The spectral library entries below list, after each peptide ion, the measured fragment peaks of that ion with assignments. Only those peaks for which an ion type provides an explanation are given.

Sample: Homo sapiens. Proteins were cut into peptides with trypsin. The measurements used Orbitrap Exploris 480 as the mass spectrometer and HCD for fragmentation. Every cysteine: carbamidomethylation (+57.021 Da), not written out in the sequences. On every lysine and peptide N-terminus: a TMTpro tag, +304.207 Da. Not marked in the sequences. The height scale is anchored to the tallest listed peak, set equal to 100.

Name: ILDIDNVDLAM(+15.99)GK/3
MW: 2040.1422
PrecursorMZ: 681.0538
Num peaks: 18
201.123 13 internal LD-CO
229.118 23 internal LD
230.077 11 internal DN
305.214 46 cleaved tag
418.297 35 b1
451.319 72 y1
508.340 89 y2
531.381 21 b2
591.377 31 y3-CH4SO
646.409 100 b3
655.378 28 y3
662.414 28 y4-CH4SO
726.414 31 y4
759.493 37 b4
874.519 53 b5
890.526 11 y6-CH4SO
988.560 55 b6
1202.655 30 b8
Confidence: 0.99

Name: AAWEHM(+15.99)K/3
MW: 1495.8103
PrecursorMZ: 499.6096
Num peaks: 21
110.071 100 imm. H
159.091 15 imm. W
267.108 6 internal EH
305.214 17 cleaved tag
336.211 19 y3-CH4SO++
348.256 6 a1
368.209 7 y3++
376.251 14 b1
447.288 32 b2
450.237 16 b5++
451.319 35 y1
478.276 13 parent-CH4SO+++
534.356 50 y2-CH4SO
598.353 7 y2
605.372 12 a3
633.367 24 b3
671.415 13 y3-CH4SO
734.415 8 a4
762.409 56 b4
871.471 3 a5
899.469 4 b5
Confidence: 0.99

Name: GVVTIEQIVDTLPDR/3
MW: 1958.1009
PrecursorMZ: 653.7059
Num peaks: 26
175.118 35 y1
187.144 17 internal TI-CO
215.139 11 internal TI
240.097 18 internal EQ-H2O
243.133 10 internal IE
258.108 14 internal EQ
305.214 17 cleaved tag
370.171 31 y3-NH3
387.198 36 y3
433.309 8 a2
461.304 37 b2
500.283 13 y4
560.371 66 b3
601.329 66 y5
633.424 8 a4
643.408 71 b4-H2O
661.419 99 b4
716.357 56 y6
756.493 16 b5-H2O
774.502 36 b5
815.423 100 y7
903.547 40 b6
928.508 30 y8
1031.603 23 b7
1056.566 12 y9
1185.610 11 y10
Confidence: 0.99

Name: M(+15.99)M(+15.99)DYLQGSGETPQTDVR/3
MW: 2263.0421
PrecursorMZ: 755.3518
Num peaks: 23
136.076 100 imm. Y
175.119 30 y1
187.071 12 internal GE
226.118 13 internal PQ
242.150 11 internal LQ
274.187 80 y2
305.214 16 cleaved tag
358.190 16 y6++
452.249 28 b1
650.312 31 b3-CH4SO
714.311 83 b3
715.372 87 y6
813.373 28 b4-CH4SO
816.420 41 y7
877.374 65 b4
926.460 21 b5-CH4SO
945.464 11 y8
990.457 29 b5
1002.483 31 y9
1089.520 19 y10
1146.537 61 y11
1257.571 16 y12-NH3
1274.598 15 y12
Confidence: 0.99

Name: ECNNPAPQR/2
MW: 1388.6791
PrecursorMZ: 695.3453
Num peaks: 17
158.092 18 y1-NH3
175.119 100 y1
305.214 29 cleaved tag
383.203 81 y3-NH3
400.230 29 y3
434.256 49 b1
551.293 15 y5-NH3
568.319 62 y5
665.333 22 y6-NH3
682.361 25 y6
686.343 14 parent-H2O++
686.832 22 parent-NH3++
708.329 32 b3
822.372 80 b4
956.436 58 y8
962.464 15 a6
990.461 49 b6
Confidence: 0.99